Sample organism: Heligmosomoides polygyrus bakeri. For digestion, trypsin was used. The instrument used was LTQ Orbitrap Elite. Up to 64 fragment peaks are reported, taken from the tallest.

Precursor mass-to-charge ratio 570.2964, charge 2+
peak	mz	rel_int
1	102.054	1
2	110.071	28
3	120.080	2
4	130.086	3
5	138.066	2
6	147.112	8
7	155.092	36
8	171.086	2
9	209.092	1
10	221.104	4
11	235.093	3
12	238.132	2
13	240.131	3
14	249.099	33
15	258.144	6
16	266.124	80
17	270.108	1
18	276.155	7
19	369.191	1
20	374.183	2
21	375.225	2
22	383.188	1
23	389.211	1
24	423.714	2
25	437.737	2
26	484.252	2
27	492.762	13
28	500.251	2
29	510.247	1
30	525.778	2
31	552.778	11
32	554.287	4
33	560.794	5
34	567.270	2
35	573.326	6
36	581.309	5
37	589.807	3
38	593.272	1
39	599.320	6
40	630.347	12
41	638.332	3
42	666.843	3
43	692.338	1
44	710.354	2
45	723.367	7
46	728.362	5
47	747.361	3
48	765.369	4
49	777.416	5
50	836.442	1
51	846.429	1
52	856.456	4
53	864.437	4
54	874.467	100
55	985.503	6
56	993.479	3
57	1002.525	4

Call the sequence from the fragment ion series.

The precursor is at m/z 570.2964, its charge is 2+, and its neutral mass is 1138.578 Da.

Starting from water plus a proton (19.018), the y series reads from the C-terminus:
y1 147.112: +128.094 = K
y2 276.155: +129.043 = E
y3 375.225: +99.070 = V
y5 573.326: +198.101 = a gap that could be P + T
y6 630.347: +57.021 = G
y7 777.416: +147.069 = F
y8 874.467: +97.051 = P
y9 1002.525: +128.058 = Q
The gap from the last y ion to the whole peptide (MH+) is 137.06, which corresponds to H

b ladder as read from the N-terminus, with a proton (1.007) as the base:
b2 266.124: +265.117 = a gap that could be H + Q
b4 510.247: +244.123 = a gap that could be F + P, or L/I + M
b5 567.270: +57.023 = G
b7 765.369: +198.099 = a gap that could be P + T
b8 864.437: +99.068 = V
b9 993.479: +129.042 = E
From the last b ion to the whole peptide (MH+, less water): 128.10 = K

These steps get as far as HQPFG(198.099 Da)VEK, leaving the gaps open.

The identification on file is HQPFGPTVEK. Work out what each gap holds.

PT weighs 198.100, for the gap of 198.099.
Calculated mass 1138.577 Da; observed 1138.578 Da.

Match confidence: 99%
Interpreted peaks:
  874.47 y_8+
  266.12 b_2+
  249.10 b_2-NH3+
  110.07 imm(H)
  492.76 y_9-H2O++
  630.35 y_6+
  147.11 y_1+
  276.16 y_2+
  258.14 y_2-H2O+
  985.50 y_9-NH3+
  573.33 y_5+
  599.32 int(PFGPTV)
  777.42 y_7+
  856.46 y_8-H2O+
  864.44 b_8+
  765.37 b_7+
  1002.53 y_9+
  747.36 b_7-H2O+
  993.48 b_9+
  130.09 y_1-NH3+
  567.27 b_5+
  375.23 y_3+
  238.13 a_2+
  500.25 int(PFGPT)
  120.08 imm(F)
  374.18 b_7-H2O++
  423.71 b_8-H2O++
  437.74 y_8++
  846.43 b_8-H2O+
  510.25 b_4+
  383.19 b_7++
  102.05 imm(E)
  389.21 y_7++
  836.44 a_8+